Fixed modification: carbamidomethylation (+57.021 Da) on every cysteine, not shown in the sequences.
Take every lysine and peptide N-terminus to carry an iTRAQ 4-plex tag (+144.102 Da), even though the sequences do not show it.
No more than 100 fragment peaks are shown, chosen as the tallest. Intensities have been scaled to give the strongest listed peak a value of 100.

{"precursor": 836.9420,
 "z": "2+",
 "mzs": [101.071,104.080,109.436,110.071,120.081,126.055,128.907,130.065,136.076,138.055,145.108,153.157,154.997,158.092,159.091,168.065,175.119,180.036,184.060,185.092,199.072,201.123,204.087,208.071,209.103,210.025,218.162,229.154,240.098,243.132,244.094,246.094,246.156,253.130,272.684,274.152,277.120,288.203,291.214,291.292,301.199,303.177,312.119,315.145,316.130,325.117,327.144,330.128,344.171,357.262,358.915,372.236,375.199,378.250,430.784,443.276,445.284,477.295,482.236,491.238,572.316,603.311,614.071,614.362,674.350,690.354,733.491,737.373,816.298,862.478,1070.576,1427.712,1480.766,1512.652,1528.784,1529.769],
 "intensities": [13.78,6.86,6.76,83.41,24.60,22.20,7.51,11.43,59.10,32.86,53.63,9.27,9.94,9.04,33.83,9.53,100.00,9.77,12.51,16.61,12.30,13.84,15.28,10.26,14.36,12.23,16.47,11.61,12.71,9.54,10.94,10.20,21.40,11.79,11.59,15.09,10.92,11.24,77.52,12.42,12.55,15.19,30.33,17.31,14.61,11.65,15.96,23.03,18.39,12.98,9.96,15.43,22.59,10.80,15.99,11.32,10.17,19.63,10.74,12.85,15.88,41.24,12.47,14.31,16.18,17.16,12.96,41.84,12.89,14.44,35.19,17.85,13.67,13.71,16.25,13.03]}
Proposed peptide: TELDAHFENLLAR, probability 98%
Mods: only the fixed ones
Monoisotopic mass: 1671.8702 Da
Explained intensity: 31%
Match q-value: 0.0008
Ion assignments: y1 at 175.119; y7 at 862.478; y9 at 1070.576; b1 at 246.156; b2 at 375.199; b4 at 603.311; b5 at 674.350; y1-NH3 at 158.092; b12-H2O at 1480.766; a1 at 218.162; immonium H at 110.071; immonium F at 120.081; tag ion at 145.108

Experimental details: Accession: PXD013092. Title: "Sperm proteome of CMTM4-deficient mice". Source species: Mus musculus. Sample conditions: material: sperm; itraq mix: Cmtm4 knockout and wild type. Digestion was done with trypsin. The mass spectrometer used for acquisition was Q Exactive.